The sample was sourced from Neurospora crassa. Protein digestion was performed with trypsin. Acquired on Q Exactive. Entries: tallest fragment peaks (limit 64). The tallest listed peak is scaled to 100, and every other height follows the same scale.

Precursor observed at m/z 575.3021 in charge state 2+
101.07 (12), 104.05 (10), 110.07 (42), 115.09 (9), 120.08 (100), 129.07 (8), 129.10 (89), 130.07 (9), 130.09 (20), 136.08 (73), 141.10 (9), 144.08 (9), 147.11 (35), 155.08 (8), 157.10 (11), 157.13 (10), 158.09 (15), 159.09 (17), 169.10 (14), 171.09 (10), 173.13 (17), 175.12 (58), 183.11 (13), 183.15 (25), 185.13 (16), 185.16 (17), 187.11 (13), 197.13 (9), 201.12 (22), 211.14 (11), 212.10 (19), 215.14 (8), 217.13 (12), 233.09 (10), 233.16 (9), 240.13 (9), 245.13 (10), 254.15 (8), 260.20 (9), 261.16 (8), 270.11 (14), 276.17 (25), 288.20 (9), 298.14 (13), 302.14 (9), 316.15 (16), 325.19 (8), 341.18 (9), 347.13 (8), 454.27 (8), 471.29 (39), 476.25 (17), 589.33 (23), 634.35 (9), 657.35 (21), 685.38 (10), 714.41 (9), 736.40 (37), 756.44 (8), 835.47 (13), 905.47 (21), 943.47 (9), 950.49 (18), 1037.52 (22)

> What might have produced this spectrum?
FPGDVYPNLK, 0.99

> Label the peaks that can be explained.
immonium F = 120.08; y1-H2O+ = 129.10; immonium Y = 136.08; y4+ = 471.29; y1+ = 147.11; y8+ = 905.47; y1-NH3+ = 130.09; PGD internal = 270.11; a2+ = 217.13; b2+ = 245.13; y5+ = 634.35; y2+ = 260.20; PNL internal = 325.19; y4-NH3+ = 454.27